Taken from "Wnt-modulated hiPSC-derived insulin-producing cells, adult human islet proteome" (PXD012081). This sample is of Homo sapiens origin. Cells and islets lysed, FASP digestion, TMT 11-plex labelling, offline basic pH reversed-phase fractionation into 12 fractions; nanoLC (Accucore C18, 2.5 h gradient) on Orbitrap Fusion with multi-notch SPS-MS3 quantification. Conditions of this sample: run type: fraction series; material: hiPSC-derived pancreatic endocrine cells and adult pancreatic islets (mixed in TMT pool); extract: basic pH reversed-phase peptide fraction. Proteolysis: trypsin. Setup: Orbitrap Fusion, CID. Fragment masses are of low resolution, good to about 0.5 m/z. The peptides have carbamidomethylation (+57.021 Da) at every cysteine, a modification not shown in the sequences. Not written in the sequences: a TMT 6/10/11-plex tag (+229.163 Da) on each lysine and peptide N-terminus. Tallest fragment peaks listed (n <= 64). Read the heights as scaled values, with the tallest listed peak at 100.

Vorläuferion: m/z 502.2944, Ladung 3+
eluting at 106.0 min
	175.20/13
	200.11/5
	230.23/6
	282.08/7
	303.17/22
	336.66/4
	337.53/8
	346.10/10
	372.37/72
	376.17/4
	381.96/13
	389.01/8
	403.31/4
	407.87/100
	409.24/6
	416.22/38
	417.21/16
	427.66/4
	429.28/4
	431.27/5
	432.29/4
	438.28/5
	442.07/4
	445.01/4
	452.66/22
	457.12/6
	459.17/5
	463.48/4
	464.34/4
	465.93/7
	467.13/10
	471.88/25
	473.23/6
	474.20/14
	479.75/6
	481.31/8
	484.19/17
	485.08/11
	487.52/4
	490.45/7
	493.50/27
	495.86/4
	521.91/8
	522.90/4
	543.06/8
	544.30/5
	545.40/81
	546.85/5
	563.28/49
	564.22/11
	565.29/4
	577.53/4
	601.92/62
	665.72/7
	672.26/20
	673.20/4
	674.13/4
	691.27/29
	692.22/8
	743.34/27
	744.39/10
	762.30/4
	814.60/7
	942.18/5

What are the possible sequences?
{"LTVEAAQFIQR": "99%"}

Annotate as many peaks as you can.
407.87 -> b6++, 545.40 -> b8++, 372.37 -> b5++, 601.92 -> b9++, 563.28 -> y4, 416.22 -> y3, 691.27 -> y5, 743.34 -> b5, 471.88 -> b7++, 303.17 -> y2, 672.26 -> b4, 175.20 -> y1, 381.96 -> y6++, 564.22 -> y4 isotope, 346.10 -> y5++, 744.39 -> b5 isotope, 543.06 -> b3, 692.22 -> y5 isotope, 814.60 -> b6, 762.30 -> y6, 673.20 -> b4 isotope